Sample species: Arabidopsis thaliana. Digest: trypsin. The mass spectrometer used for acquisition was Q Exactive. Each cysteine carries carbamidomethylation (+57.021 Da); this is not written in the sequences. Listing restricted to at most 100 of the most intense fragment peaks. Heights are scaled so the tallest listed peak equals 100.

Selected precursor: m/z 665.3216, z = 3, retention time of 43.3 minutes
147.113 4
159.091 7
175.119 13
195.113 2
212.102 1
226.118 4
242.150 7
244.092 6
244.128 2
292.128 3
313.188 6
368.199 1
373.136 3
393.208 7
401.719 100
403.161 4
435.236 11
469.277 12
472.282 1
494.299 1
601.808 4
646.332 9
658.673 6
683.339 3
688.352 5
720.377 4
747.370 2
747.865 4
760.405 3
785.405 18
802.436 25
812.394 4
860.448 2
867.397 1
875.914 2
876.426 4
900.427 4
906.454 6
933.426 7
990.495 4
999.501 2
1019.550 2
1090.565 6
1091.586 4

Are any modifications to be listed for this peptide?
No, none.

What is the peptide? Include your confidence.
  KDQEQYWVDPNRPYR (0.99)

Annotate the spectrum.
y1 175.119; y3 435.236; y6 802.436; y6^2 401.719; y9^2 601.808; y10^2 683.339; y11^2 747.370; y13^2 875.914; y14^2 933.426; b2 244.128; y5-NH3 688.352; y6-NH3 785.405; y6-NH3^2 393.208; y7-NH3 900.427; y8-NH3 999.501; y13-NH3^2 867.397; b2-H2O 226.118; internal-PN 212.102; internal-DQ 244.092; internal-QY 292.128; internal-DQE 373.136; W immonium 159.091; y11^2 isotope 747.865

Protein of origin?
ABC transporter G family member 35 (ABCG35, Q7PC86), residues 457 to 471 (other genes whose proteins hold it: 2).

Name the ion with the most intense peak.
m/z 401.719 = y6^2; the last 6 residues (PNRPYR), charge 2+.

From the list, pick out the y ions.
y1, y3, y6, y9, y10, y11, y13 and y14.